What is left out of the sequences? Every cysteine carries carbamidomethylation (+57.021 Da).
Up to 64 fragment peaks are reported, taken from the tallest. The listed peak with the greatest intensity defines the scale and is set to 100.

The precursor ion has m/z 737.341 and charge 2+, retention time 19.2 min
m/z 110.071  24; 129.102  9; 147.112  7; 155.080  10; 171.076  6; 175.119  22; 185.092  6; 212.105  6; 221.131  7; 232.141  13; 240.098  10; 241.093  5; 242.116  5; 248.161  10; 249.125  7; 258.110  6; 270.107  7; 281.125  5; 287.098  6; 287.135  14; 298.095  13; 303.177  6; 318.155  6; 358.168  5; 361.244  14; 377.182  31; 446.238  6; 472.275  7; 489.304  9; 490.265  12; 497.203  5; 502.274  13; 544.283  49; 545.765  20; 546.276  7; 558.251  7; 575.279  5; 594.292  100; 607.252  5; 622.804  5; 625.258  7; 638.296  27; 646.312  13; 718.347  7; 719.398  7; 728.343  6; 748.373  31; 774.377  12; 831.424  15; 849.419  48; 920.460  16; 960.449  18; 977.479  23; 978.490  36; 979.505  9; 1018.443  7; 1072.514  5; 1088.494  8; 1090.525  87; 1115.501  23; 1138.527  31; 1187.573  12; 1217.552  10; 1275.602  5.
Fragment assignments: 110.071 (imm. H), 175.119 (y1+), 318.155 (b3-H2O+), 502.274 (y5+), 558.251 (internal-HCFL), 625.258 (b5-H2O+), 638.296 (y11++), 718.347 (y7+), 728.343 (parent-H2O++), 831.424 (y8+), 978.490 (y9+), 1138.527 (y10+), 1275.602 (y11+)
Top hit: TPHCFLTDQGAAR
Confidence: strong, 90%
Alternatives: n/a
PTMs: only the fixed ones | Elemental formula: C62H96N20O20S | Monoisotopic mass: 1472.6830 Da | Matched intensity: 21% | Cleavages seen: 7 of 12 | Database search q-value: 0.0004 | Source protein: Isoaspartyl peptidase/L-asparaginase (ASRGL1, Q32LE5) | Neutral mass: 1472.667 Da

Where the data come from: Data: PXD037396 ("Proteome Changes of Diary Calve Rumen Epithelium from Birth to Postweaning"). The sample material stems from Bos taurus. Sample details: strain: Holstein; material: rumen epithelium. Proteins were proteolysed with trypsin. Which instrument and fragmentation? Q Exactive HF and HCD.